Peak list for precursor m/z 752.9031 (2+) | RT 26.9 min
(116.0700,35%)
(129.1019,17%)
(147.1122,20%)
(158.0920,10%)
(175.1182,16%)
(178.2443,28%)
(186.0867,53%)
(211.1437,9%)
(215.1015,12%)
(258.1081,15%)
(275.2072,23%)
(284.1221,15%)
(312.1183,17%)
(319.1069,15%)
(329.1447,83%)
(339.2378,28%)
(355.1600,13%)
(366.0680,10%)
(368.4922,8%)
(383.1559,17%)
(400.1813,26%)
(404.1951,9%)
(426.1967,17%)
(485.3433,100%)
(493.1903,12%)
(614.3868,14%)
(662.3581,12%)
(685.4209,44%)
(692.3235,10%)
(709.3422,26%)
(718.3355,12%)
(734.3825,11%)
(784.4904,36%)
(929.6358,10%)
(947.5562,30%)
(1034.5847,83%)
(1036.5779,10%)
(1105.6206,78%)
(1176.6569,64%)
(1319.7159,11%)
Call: ANE[+14.0157]AASYVAEPIKK - probable
Modified residues: methylation on E3 | Calculated mass: 1503.7933 Da | Precursor error: -1.1 ppm | Backbone bonds with an ion: 11 of 13 | Observed mass: 1503.792 Da | Residues whose order the peaks leave open: A1-N2, P11-I12
What each peak is: 485.3433 = y_4 | 329.1447 = b_3 | 1034.5847 = y_9 | 1105.6206 = y_10 | 1176.6569 = y_11 | 186.0867 = b_2 | 685.4209 = y_6 | 784.4904 = y_7 | 947.5562 = y_8 | 339.2378 = PIK internal | 400.1813 = b_4 | 275.2072 = y_2 | 147.1122 = y_1 | 312.1183 = b_3-NH3 | 383.1559 = b_4-NH3 | 129.1019 = y_1-H2O | 258.1081 = NE[+14.0157] internal | 614.3868 = y_5 | 215.1015 = E[+14.0157]A internal | 1319.7159 = y_12 | 158.0920 = a_2 | 211.1437 = PI internal

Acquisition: Species sampled: Prevotella intermedia ATCC 25611 = DSM 20706. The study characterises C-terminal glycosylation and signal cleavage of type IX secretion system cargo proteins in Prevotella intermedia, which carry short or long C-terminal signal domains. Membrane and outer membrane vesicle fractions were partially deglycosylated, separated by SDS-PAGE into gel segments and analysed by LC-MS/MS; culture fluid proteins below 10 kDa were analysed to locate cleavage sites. Experimental condition: strain: ATCC 25611; medium: brain-heart infusion and tryptic soy broth with hemin, vitamin K and cysteine; time: 24 h growth. The protease here was trypsin. MS instrument: Orbitrap Fusion Lumos.